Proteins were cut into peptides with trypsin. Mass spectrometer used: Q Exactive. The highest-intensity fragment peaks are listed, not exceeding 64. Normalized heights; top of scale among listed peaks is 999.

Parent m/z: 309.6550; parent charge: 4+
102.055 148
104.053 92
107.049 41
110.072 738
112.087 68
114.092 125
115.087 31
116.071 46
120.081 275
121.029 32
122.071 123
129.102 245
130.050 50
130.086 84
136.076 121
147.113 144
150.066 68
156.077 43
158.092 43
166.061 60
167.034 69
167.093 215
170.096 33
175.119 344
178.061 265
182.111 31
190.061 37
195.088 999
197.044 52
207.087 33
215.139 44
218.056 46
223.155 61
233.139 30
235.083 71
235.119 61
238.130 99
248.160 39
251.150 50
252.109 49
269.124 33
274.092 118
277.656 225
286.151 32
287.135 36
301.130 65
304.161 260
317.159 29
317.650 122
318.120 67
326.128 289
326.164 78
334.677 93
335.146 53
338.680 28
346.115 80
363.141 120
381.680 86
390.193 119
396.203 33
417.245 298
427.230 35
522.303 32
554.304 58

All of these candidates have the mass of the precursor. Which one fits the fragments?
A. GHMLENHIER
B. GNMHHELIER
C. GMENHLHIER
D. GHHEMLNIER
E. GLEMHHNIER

A fits best.

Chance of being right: 0.99
Annotated peaks: 102.06 = immonium E; 104.05 = immonium M; 110.07 = immonium H; 112.09 = immonium R-NH3; 158.09 = y1-NH3; 167.09 = a2; 175.12 = y1; 195.09 = b2; 223.16 = internal HI-CO; 251.15 = internal HI; 252.11 = internal NH; 277.66 = y4^2; 286.15 = y2-H2O; 287.14 = y2-NH3; 304.16 = y2; 326.13 = b3; 326.16 = y5-NH3^2; 334.68 = y5^2; 390.19 = y6-H2O^2; 417.25 = y3; 554.30 = y4